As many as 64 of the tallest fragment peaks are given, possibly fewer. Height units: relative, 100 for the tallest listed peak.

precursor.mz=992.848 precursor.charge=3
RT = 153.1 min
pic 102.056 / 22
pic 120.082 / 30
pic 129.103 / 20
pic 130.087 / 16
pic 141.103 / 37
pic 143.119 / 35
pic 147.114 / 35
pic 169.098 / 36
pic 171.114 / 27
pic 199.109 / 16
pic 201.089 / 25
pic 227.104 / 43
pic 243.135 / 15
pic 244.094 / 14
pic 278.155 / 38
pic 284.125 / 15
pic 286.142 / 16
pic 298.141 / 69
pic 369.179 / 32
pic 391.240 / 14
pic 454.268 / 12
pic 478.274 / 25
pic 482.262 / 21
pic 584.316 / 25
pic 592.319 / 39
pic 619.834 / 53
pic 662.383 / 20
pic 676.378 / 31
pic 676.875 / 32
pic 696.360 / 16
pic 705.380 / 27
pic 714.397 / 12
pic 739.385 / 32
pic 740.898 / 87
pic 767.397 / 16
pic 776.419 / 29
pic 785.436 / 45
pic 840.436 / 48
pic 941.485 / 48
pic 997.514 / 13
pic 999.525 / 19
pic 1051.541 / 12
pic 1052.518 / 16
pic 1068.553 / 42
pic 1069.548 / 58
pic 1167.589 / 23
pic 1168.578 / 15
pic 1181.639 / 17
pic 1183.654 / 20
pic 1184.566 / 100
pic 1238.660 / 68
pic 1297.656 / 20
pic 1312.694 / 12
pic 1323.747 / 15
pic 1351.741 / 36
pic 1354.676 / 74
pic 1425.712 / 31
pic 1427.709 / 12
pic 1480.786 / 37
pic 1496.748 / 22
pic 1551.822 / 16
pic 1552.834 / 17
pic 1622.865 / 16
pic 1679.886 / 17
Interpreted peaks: 102.056 Imm-E, 120.082 Imm-F, 129.103 y1-18, 130.087 y1-17, 141.103 a2, 143.119 LG-28 internal, 147.114 y1, 169.098 b2, 171.114 LG internal, 199.109 PE-28 internal, 201.089 EA internal, 227.104 PE internal, 243.135 LE internal, 244.094 DQ internal, 278.155 y2, 284.125 PAD internal, 286.142 DLG internal, 298.141 b3, 369.179 b4, 391.240 y3, 454.268 a5, 478.274 y4, 482.262 b5, 592.319 y5, 619.834 b12^2, 676.378 b13^2, 676.875 b13^2 M+1, 714.397 PEALFR internal, 739.385 y6, 740.898 b14^2, 776.419 b15^2, 785.436 b7, 840.436 y7, 941.485 y8, 1052.518 y9-17, 1068.553 b10, 1069.548 y9, 1181.639 b11, 1184.566 y10, 1238.660 b12, 1297.656 y11, 1323.747 a13, 1351.741 b13, 1354.676 y12, 1425.712 y13, 1480.786 b14, 1496.748 y14, 1551.822 b15, 1552.834 b15 M+1, 1622.865 b16, 1679.886 b17
Peptide: APEALFRPADLGLEAAGIDQTTFNSIMK (confident, 99%)
PTMs: none; Elemental formula: C132H210N34O42S; Precursor neutral mass: 2975.522 Da; Residues whose order the peaks leave open: A1-P2, F6-R7, P8-D10

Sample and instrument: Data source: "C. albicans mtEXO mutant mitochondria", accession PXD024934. Taxonomy: Candida albicans. The sample: material: isolated mitochondria; extract: FASP trypsin digest. The peptides come from proteins digested with trypsin. MS instrument: LTQ Orbitrap Elite | fragmentation: HCD.